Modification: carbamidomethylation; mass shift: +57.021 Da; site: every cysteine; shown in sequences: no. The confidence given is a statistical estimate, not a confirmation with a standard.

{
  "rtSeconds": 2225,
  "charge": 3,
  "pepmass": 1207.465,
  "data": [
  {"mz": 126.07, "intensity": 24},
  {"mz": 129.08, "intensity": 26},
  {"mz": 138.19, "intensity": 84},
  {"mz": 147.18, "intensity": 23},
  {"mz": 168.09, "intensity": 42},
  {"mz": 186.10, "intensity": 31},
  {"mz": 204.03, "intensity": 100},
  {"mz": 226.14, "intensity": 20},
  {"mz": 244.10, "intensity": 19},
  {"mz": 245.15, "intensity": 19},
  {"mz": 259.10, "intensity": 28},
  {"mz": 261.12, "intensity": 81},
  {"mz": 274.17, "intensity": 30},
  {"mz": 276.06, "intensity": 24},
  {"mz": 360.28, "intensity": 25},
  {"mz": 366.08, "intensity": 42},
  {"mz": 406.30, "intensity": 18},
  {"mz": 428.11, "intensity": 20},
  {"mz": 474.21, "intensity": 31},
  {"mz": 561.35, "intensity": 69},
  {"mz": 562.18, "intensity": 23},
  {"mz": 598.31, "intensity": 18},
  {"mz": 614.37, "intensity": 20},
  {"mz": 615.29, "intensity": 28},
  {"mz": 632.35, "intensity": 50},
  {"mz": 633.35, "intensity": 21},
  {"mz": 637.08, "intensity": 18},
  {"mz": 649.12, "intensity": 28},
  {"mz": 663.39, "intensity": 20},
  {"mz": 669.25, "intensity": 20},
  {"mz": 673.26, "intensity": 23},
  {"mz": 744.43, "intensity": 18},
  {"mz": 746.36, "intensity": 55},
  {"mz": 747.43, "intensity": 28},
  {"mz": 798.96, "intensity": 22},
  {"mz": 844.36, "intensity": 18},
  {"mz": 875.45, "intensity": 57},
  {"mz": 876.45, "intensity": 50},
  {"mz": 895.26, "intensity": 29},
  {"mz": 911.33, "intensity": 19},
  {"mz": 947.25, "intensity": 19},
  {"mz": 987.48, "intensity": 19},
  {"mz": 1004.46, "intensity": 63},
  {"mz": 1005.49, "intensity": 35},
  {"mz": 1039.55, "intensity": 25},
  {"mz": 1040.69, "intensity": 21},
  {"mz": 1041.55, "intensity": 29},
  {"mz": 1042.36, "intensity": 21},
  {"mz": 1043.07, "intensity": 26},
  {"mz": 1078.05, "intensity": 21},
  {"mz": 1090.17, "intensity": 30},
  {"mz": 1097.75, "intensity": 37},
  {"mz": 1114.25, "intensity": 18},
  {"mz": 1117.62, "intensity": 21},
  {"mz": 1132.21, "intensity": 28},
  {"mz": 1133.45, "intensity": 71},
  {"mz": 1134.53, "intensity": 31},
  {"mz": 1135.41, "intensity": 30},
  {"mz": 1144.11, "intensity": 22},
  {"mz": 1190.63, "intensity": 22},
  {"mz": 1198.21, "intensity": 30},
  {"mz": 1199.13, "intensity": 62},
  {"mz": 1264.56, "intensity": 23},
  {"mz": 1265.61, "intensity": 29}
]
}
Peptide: M(+15.99)QEDEFDQGNQEQEDNSNAEMEEEN(+0.98)ASNVNK with an M+1 precursor (45%)
Precursor neutral mass: 3619.373 Da (M+1 peak)
Peak labels: 129.08 y_1-H2O+; 147.18 y_1+; 259.10 b_2-NH3+; 261.12 y_2+; 276.06 b_2+; 360.28 y_3+; 474.21 y_4+; 561.35 y_5+; 562.18 y_5+ M+1; 614.37 y_6-H2O+; 632.35 y_6+; 633.35 y_6+ M+1; 649.12 b_5+; 747.43 y_7+; 876.45 y_8+; 911.33 b_7+; 987.48 y_9-H2O+; 1005.49 y_9+; 1039.55 b_8+; 1078.05 b_18++; 1134.53 y_10+; 1265.61 y_11+

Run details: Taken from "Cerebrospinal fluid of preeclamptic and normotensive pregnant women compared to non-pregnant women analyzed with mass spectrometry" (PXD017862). Origin (species): Homo sapiens. Sample conditions: material: cerebrospinal fluid; clinical group: non-pregnant. Enzyme: trypsin. The mass spectrometer used was Orbitrap Fusion Lumos, with HCD as the fragmentation method. Fragment m/z values are accurate only to about 0.5.